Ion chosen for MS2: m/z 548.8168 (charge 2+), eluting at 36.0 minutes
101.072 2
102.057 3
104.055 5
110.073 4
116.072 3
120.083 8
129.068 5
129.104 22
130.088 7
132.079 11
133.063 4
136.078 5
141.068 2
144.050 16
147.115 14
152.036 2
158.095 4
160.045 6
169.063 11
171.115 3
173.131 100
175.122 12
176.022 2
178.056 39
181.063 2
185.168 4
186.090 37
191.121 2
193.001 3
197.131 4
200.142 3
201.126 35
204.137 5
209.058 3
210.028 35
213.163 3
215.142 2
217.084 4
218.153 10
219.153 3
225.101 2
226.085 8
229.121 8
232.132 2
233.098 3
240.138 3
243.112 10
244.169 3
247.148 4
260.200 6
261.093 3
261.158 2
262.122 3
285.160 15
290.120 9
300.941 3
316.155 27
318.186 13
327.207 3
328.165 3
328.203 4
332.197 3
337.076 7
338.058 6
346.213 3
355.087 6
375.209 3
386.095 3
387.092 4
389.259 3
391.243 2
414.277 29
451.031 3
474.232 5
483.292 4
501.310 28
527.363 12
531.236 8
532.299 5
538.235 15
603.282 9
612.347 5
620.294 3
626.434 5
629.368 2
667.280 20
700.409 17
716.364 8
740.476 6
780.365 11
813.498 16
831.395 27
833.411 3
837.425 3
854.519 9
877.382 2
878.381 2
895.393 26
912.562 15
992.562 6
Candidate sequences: {"NQNNVLPVAK": 0.99}
Chemical formula: C47H81N15O15
Monoisotopic mass: 1095.6037 Da
Error: +14.0 ppm
Bond coverage: 7 of 9
From protein: beta-glucosidase (RAK27_06410, A0AAW9K193)
Location: 520-529
Taxon: Carnobacterium maltaromaticum
Observed mass: 1095.619 Da
Residues whose order the peaks leave open: N1-Q2, P7-V8
Explained peaks: 101.072 (Imm-Q); 129.104 (y1-H2O); 130.088 (y1-NH3); 147.115 (y1); 200.142 (y2-H2O); 201.126 (y2-NH3); 218.153 (y2); 225.101 (b2-H2O); 226.085 (b2-NH3); 243.112 (b2); 414.277 (y4); 527.363 (y5); 626.434 (y6); 740.476 (y7); 854.519 (y8)
Another precursor seems to contribute: SLDLESM[Oxidation]ER, charge 2, m/z 548.26; its peaks: 175.122 (y1); 316.155 (b3); 538.235 (y4); 667.280 (y5); 780.365 (y6); 895.393 (y7)

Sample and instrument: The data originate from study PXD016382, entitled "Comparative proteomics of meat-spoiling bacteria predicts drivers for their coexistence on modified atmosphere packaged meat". The sample: material: bacterial cells; medium: meat simulation medium; time: exponential growth phase. The enzyme used for digestion was trypsin. Recorded with HCD fragmentation (instrument: Q Exactive HF-X).